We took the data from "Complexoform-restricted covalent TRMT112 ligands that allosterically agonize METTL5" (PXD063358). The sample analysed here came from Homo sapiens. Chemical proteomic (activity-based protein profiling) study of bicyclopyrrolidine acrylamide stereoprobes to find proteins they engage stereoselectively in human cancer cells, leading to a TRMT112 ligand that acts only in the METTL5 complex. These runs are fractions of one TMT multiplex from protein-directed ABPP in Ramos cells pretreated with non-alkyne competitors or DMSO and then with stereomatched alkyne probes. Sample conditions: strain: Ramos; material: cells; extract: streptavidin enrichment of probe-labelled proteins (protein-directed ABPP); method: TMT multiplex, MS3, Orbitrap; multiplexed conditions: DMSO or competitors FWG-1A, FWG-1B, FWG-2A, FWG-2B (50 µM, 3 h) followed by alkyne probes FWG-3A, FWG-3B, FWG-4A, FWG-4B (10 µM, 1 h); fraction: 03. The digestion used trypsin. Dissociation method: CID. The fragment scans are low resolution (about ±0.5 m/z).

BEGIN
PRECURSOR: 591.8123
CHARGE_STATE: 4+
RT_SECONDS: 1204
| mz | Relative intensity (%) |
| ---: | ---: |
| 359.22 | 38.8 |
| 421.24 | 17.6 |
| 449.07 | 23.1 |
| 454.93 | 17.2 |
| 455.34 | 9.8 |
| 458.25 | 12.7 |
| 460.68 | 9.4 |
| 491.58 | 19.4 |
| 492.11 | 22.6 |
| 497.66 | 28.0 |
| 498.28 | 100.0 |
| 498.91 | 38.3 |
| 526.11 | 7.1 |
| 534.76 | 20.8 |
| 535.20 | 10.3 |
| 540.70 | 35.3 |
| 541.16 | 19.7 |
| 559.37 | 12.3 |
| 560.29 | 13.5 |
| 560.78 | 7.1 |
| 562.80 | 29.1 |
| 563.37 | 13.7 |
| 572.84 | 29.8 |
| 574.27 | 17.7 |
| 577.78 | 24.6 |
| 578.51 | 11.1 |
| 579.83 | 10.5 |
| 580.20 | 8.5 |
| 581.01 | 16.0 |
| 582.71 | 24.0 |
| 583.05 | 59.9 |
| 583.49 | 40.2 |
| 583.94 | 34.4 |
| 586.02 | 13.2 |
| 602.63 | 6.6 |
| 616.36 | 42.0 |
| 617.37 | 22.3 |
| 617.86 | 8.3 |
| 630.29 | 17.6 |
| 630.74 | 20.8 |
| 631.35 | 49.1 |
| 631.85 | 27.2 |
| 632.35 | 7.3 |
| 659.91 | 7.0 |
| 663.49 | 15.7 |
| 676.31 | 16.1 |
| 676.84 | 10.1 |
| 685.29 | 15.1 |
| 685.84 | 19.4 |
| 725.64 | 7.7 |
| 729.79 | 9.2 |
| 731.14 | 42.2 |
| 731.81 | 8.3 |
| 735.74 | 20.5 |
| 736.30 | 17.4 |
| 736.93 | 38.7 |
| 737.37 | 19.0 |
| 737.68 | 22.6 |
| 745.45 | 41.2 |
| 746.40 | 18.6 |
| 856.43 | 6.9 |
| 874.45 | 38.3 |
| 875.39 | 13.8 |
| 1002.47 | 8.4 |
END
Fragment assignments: 359.22 -> y3 +PSR, 458.25 -> y4 +V, 559.37 -> y5 +T, 616.36 -> y6 +G, 745.45 -> y7 +E, 874.45 -> y8 +E, 1002.47 -> y9 +Q, 685.29 -> y12 2+ +EHT, 498.28 -> b3 2+ +(tmtpro)-EK(tmtpro)E, 562.80 -> b4 2+ +E, 631.35 -> b5 2+ +H, 540.70 -> b8 3+ +TQE, 731.14 -> b14 3+, 856.43 -> y8-H2O, 736.93 -> b7-H2O 2+, 617.37 -> y6 13C, 746.40 -> y7 13C, 875.39 -> y8 13C
Leading candidate: (tmtpro)-EK(tmtpro)EEHTQEEGTVPSR
How sure: confident
Elemental formula: C87[13C]14H164N24[15N]4O36 | Calculated mass: 2363.2214 Da | Share of listed intensity explained: 41% | Cleavages seen: 11 of 14 | Source protein: ETS translocation variant 3 (ETV3, P41162) | Taxon: Homo sapiens